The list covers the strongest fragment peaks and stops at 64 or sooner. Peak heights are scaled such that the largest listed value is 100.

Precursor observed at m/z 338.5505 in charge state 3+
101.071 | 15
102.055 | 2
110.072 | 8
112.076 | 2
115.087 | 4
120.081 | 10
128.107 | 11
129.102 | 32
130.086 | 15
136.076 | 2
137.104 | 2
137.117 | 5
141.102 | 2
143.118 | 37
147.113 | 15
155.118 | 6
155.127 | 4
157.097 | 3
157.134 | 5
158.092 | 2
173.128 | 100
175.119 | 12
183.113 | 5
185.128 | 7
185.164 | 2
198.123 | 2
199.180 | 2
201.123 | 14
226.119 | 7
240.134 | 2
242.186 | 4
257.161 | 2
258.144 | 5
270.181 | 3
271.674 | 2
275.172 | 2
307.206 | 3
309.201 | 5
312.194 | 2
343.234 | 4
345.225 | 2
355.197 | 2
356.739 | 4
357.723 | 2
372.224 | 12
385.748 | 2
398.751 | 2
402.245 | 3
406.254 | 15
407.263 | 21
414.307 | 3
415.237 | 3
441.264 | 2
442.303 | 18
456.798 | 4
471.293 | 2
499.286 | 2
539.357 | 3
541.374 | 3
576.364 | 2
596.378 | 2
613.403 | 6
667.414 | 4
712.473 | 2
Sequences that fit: {"TVTVKIPQK": "95%"}
Mods: none; Formula: C46H84N12O13; Theoretical neutral mass: 1012.6281 Da; Matched intensity: 60%; Backbone bonds with an ion: 7 of 8; Taxon: Homo sapiens; Observed mass: 1012.630 Da
Peak annotations:
y1	147.113
y2	275.172
y3	372.224
y5	613.403
y5^2	307.206
y6	712.473
y6^2	356.739
y7^2	407.263
y8^2	456.798
b2	201.123
y1-H2O	129.102
y1-NH3	130.086
y2-H2O	257.161
y2-NH3	258.144
y3-NH3	355.197
y5-NH3	596.378
y7-NH3^2	398.751
b2-H2O	183.113
a2	173.128
int(PQ-CO)	198.123
int(PQ)	226.119
int(KI)	242.186
int(TVKI)	442.303
immonium Q	101.071

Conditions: Sample: Homo sapiens. Sample details: material: formalin-fixed paraffin-embedded tumor tissue; clinical group: diffuse large B-cell lymphoma; mixed: patient tumor and super-SILAC cell line standard; extract: tryptic peptides, strong anion exchange fractionation. The enzyme used for digestion was trypsin. Acquired with HCD fragmentation.